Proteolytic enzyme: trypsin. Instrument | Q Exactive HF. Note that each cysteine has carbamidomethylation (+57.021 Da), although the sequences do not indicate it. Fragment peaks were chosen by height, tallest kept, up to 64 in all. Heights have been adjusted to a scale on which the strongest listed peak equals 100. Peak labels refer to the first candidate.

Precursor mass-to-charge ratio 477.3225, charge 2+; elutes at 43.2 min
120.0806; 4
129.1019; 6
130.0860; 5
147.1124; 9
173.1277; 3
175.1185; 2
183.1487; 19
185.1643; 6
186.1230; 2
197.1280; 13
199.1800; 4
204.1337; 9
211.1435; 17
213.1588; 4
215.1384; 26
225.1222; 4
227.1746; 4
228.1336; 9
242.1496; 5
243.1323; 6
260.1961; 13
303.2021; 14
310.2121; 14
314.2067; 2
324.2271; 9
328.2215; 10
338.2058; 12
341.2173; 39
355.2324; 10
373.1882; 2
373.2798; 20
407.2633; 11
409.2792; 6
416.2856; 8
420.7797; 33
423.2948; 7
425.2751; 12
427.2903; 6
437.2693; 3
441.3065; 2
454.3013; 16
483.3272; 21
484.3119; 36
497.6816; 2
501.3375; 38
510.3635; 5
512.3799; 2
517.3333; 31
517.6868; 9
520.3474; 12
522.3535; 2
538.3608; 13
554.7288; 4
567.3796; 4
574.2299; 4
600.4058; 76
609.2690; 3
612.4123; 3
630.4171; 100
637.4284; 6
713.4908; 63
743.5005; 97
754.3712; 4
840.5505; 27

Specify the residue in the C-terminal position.
It is lysine (K).

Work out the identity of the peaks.
ion	m/z
y1-H2O+	129.1019
y1-NH3+	130.0860
y1+	147.1124
a2+	183.1487
int. LV-CO	185.1643
y2-H2O+	186.1230
int. LT-H2O	197.1280
int. LL-CO	199.1800
y2+	204.1337
b2+	211.1435
int. LV	213.1588
int. LT	215.1384
int. LL	227.1746
y3+	303.2021
int. LLT-H2O	310.2121
int. TLV	314.2067
b3+	324.2271
int. LLT	328.2215
y4+	416.2856
y8++	420.7797
int. PLLT	425.2751
int. LTLV	427.2903
int. LLTL	441.3065
a5+	510.3635
y5+	517.3333
b5-H2O+	520.3474
b5+	538.3608
y6-H2O+	612.4123
y6+	630.4171
int. PLLTLV	637.4284
y7+	743.5005
y8+	840.5505

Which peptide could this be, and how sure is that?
{"LPLLTLVGK": "near certain, 99%"}

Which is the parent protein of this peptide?
Cytosol aminopeptidase domain-containing protein (PPAR00522_LOCUS12525, A0A7S0V3D5, Polytomella parva), residues 394 to 402.

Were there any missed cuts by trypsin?
Zero.

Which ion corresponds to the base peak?
The peak at m/z 630.4171 comes from y6+, that is, the last 6 residues (LTLVGK), charge 1+.